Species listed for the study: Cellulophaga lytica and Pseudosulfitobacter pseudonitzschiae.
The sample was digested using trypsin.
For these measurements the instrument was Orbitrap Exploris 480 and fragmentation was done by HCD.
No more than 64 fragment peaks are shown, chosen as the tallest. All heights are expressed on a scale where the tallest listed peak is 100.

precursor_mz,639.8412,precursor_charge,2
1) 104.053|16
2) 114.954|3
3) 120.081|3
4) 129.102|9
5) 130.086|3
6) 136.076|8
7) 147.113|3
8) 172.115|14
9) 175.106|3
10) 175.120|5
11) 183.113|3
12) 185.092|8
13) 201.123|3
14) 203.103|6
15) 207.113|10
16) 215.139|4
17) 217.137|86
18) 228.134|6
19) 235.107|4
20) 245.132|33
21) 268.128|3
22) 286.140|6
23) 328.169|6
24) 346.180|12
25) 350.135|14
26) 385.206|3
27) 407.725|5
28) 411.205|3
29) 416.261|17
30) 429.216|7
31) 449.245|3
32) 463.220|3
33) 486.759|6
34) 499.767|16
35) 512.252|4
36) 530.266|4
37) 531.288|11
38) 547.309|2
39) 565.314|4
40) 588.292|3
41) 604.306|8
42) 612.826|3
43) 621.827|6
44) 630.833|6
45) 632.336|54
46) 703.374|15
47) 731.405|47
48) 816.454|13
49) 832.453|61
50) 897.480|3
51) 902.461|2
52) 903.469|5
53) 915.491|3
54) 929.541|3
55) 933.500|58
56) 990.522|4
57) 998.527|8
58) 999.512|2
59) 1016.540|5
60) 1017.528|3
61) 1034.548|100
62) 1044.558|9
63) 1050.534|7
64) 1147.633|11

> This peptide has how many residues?
Its length is 11 residues.

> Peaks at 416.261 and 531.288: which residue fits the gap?
The difference is 115.027, which corresponds to aspartate (D), residue mass 115.027.

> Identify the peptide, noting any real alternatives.
MLTTTVTDQLR, probability 99%

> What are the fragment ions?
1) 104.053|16 imm(M)
2) 114.954|3 unknown
3) 120.081|3 unknown
4) 129.102|9 unknown
5) 130.086|3 unknown
6) 136.076|8 unknown
7) 147.113|3 unknown
8) 172.115|14 unknown
9) 175.106|3 internal TT-28
10) 175.120|5 y1
11) 183.113|3 internal TV-18
12) 185.092|8 internal TT-18
13) 201.123|3 internal TV
14) 203.103|6 internal TT
15) 207.113|10 unknown
16) 215.139|4 internal LT
17) 217.137|86 a2
18) 228.134|6 unknown
19) 235.107|4 unknown
20) 245.132|33 b2
21) 268.128|3 unknown
22) 286.140|6 unknown
23) 328.169|6 b3-18
24) 346.180|12 b3
25) 350.135|14 unknown
26) 385.206|3 unknown
27) 407.725|5 y7-18^2
28) 411.205|3 unknown
29) 416.261|17 y3
30) 429.216|7 b4-18
31) 449.245|3 unknown
32) 463.220|3 unknown
33) 486.759|6 unknown
34) 499.767|16 unknown
35) 512.252|4 unknown
36) 530.266|4 b5-18
37) 531.288|11 y4
38) 547.309|2 unknown
39) 565.314|4 y10-18^2
40) 588.292|3 unknown
41) 604.306|8 unknown
42) 612.826|3 unknown
43) 621.827|6 unknown
44) 630.833|6 prec-18^2
45) 632.336|54 y5
46) 703.374|15 unknown
47) 731.405|47 y6
48) 816.454|13 unknown
49) 832.453|61 y7
50) 897.480|3 unknown
51) 902.461|2 unknown
52) 903.469|5 unknown
53) 915.491|3 y8-18
54) 929.541|3 unknown
55) 933.500|58 y8
56) 990.522|4 unknown
57) 998.527|8 unknown
58) 999.512|2 unknown
59) 1016.540|5 y9-18
60) 1017.528|3 y9-17
61) 1034.548|100 y9
62) 1044.558|9 unknown
63) 1050.534|7 unknown
64) 1147.633|11 y10

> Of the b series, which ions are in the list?
b2 and b3.

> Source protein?
Type I phosphodiesterase/nucleotide pyrophosphatase (Celly_2080, F0REC6, Cellulophaga lytica), residues 154 to 164.

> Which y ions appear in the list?
y1, y3, y4, y5, y6, y7, y8, y9 and y10.

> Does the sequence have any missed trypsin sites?
Missed cleavages: none.